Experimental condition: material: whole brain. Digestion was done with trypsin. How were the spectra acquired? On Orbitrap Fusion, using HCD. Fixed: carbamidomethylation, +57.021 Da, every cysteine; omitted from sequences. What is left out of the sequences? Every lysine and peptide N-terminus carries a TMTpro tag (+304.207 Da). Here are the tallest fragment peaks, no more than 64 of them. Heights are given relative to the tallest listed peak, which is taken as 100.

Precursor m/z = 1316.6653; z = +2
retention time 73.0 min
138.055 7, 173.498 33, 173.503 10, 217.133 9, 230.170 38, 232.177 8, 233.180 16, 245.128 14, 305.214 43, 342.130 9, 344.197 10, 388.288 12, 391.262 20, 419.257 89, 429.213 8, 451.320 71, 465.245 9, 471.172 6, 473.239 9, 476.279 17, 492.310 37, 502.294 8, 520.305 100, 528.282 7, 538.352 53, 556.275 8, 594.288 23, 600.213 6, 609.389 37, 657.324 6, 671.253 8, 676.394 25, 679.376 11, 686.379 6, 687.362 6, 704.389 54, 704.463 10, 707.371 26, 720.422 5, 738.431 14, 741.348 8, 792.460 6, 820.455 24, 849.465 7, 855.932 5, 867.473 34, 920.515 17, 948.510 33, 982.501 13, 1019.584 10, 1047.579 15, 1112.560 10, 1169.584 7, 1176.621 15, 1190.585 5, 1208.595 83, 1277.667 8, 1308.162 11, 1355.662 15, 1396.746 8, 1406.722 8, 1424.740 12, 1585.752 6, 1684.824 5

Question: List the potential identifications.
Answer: NTPSPFVETFPEDEEASK (99%)

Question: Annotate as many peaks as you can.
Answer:
451.320	y1 +K
538.352	y2 +S
609.389	y3 +A
738.431	y4 +E
867.473	y5 +E
982.501	y6 +D
1208.595	y8 +PE
1355.662	y9 +F
1585.752	y11 +ET
1684.824	y12 +V
419.257	b1 +N
520.305	b2 +T
704.389	b4 +PS
948.510	b6 +PF
1047.579	b7 +V
1176.621	b8 +E
1277.667	b9 +T
1424.740	b10 +F
720.422	y4-18
849.465	y5-18
1190.585	y8-18
502.294	b2-18
686.379	b4-18
687.362	b4-17
1406.722	b10-18
391.262	a1
492.310	a2
676.394	a4
920.515	a6
1019.584	a7
1396.746	a10
1308.162	parent-17(2+)
217.133	PF-28 internal
245.128	PF internal
342.130	PED internal
344.197	PFV internal
429.213	PSPF internal
471.172	PEDE internal
473.239	PFVE internal
528.282	PSPFV internal
600.213	PEDEE internal
657.324	PSPFVE internal
671.253	PEDEEA internal
305.214	whole tag